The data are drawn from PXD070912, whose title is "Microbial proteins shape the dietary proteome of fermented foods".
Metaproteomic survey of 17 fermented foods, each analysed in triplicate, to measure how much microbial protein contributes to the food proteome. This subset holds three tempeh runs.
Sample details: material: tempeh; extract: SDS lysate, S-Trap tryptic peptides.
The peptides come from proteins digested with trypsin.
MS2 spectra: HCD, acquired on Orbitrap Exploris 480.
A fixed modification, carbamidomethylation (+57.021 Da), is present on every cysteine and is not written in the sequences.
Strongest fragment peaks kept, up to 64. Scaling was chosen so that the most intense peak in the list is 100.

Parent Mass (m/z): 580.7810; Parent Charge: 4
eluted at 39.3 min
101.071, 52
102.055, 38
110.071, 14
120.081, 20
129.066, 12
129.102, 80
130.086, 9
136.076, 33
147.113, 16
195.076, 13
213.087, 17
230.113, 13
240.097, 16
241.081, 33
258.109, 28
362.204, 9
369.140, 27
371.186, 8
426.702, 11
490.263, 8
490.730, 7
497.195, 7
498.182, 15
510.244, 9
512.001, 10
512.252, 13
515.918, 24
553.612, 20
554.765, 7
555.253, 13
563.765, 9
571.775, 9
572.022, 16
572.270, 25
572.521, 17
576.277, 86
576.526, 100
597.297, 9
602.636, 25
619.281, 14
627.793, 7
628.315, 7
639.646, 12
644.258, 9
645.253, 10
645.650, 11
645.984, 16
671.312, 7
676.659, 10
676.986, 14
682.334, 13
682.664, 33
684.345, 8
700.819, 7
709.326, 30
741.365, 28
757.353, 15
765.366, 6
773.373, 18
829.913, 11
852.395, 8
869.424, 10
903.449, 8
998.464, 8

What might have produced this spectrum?
QEQEFLKYQQEQGGHQSQK (very strong)

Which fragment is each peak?
a1+ 101.071; Imm-E 102.055; Imm-H 110.071; Imm-F 120.081; y1-H2O+ 129.102; y1-NH3+ 130.086; Imm-Y 136.076; y1+ 147.113; a2+ 230.113; b2-H2O+ 240.097; b2-NH3+ 241.081; b2+ 258.109; y3+ 362.204; b3-NH3+ 369.140; y7++ 371.186; y8-NH3++ 426.702; y4+ 490.263; y9-H2O++ 490.730; b4-H2O+ 497.195; b4-NH3+ 498.182; y13+++ 515.918; y14+++ 553.612; y10-H2O++ 554.765; y10-NH3++ 555.253; y10++ 563.765; parent-H2O++++ 576.277; parent-NH3++++ 576.526; y15+++ 602.636; y11-NH3++ 619.281; y11++ 627.793; b5-NH3+ 645.253; y16+++ 645.650; y16+++ M+1 645.984; y6+ 684.345; y12-NH3++ 700.819; y12++ 709.326; y7+ 741.365; b6-H2O+ 757.353; y13++ 773.373; y14++ 829.913; y8-NH3+ 852.395; y8+ 869.424; b7+ 903.449; y9+ 998.464

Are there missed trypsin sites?
1: after K7.